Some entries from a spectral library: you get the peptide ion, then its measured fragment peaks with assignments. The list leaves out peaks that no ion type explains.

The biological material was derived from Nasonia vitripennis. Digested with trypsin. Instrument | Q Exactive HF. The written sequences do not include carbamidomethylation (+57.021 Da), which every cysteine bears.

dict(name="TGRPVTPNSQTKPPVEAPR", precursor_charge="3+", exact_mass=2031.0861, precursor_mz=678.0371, mz_values=[175.12, 272.17, 315.17, 343.21, 383.22, 511.30, 570.29, 612.35, 668.38, 765.42, 823.43, 845.45, 893.52, 910.47, 994.56, 1038.53, 1139.58, 1267.67], intensity_values=[18, 5, 9, 7, 33, 7, 5, 21, 27, 100, 8, 5, 7, 8, 9, 15, 17, 14], annotation=["y1", "y2", "b3", "y3", "y7(2+)", "b5", "b11(2+)", "b6", "y6", "y7", "b8", "b16(2+)", "y8", "b9", "y9", "b10", "b11", "b12"])
P(correct): 99%

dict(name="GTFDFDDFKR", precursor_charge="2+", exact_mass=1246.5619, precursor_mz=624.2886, mz_values=[120.08, 131.08, 141.07, 159.08, 175.12, 235.11, 263.10, 288.13, 303.21, 364.15, 403.16, 414.20, 421.17, 450.28, 471.72, 545.25, 565.31, 615.28, 680.33, 809.40, 827.40, 924.41, 942.43, 1089.50], intensity_values=[100, 19, 2, 20, 25, 9, 21, 16, 6, 2, 6, 14, 6, 15, 10, 21, 17, 9, 31, 2, 48, 3, 60, 22], annotation=["F immonium", "a2", "b2-18", "b2", "y1", "int FD-28", "int FD", "b3-18", "y2", "int TFD", "b4-18", "y6(2+)", "b4", "y3", "y7(2+)", "y8(2+)", "y4", "p-18(2+)", "y5", "y6-18", "y6", "y7-18", "y7", "y8"])
P(correct): 99%

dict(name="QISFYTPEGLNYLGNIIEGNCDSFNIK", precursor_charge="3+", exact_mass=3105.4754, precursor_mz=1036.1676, mz_values=[214.15, 242.15, 260.20, 284.12, 285.16, 311.17, 329.18, 374.24, 458.24, 459.22, 511.25, 521.31, 608.34, 611.32, 621.30, 622.29, 639.31, 674.31, 722.35, 740.36, 883.40, 997.44, 1023.47, 1054.46, 1136.56, 1165.50, 1166.48, 1175.54, 1183.50, 1232.59, 1250.61, 1279.57, 1296.59, 1396.65, 1409.68, 1413.67, 1523.72, 1563.71, 1580.73, 1693.82, 1697.82], intensity_values=[23, 18, 8, 5, 17, 6, 8, 17, 8, 14, 17, 11, 24, 5, 6, 9, 10, 17, 21, 25, 17, 16, 7, 84, 9, 15, 10, 5, 84, 8, 16, 7, 100, 9, 12, 12, 10, 9, 37, 10, 5], annotation=["a2", "b2", "y2", "int PEG", "int GLN", "b3-18", "b3", "y3", "b4-18", "b4-17", "int ISFY", "y4", "y5", "a5", "b5-18", "b5-17", "b5", "int PEGLNY", "b6-18", "b6", "y7", "y8", "b9", "y9", "b10", "y10-18", "y10-17", "y21-17(2+)", "y10", "b11-18", "b11", "y11-17", "y11", "b12-17", "y12", "b12", "y13", "y14-17", "y14", "y15", "b15"])
P(correct): 99%

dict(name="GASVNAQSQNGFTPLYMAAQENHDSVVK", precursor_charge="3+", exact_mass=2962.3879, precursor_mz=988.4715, mz_values=[216.10, 246.18, 297.15, 314.15, 411.20, 412.18, 432.28, 482.23, 483.22, 500.25, 547.31, 611.28, 684.37, 746.34, 798.41, 851.42, 901.94, 927.45, 975.47, 1003.99, 1038.48, 1052.49, 1055.51, 1061.01, 1109.53, 1116.52, 1125.03, 1126.55, 1159.57, 1160.04, 1168.56, 1197.58, 1224.07, 1232.59, 1259.59, 1268.10, 1316.60, 1325.12, 1325.63, 1328.62, 1491.69, 1684.79, 1701.82, 1802.88], intensity_values=[29, 15, 31, 19, 18, 27, 21, 17, 25, 17, 11, 15, 12, 18, 21, 58, 32, 32, 13, 25, 17, 10, 33, 26, 10, 21, 12, 58, 10, 19, 50, 57, 28, 14, 11, 15, 13, 14, 26, 58, 37, 10, 100, 28], annotation=["b3", "y2", "b4-18", "int NAQ", "b5-18", "b5-17", "y4", "b6-18", "b6-17", "b6", "y5", "b7-17", "y6", "y13(2+)", "y7", "y15(2+)", "y16(2+)", "y8", "y17(2+)", "y18(2+)", "y9-17", "y19-17(2+)", "y9", "y19(2+)", "y10-17", "y20-17(2+)", "y20(2+)", "y10", "y21-18(2+)", "y21-17(2+)", "y21(2+)", "y11", "y22-17(2+)", "y22(2+)", "y23-17(2+)", "y23(2+)", "y24-17(2+)", "y24(2+)", "y24(2+) isotope", "y12", "y13", "y15-17", "y15", "y16"])
P(correct): 99%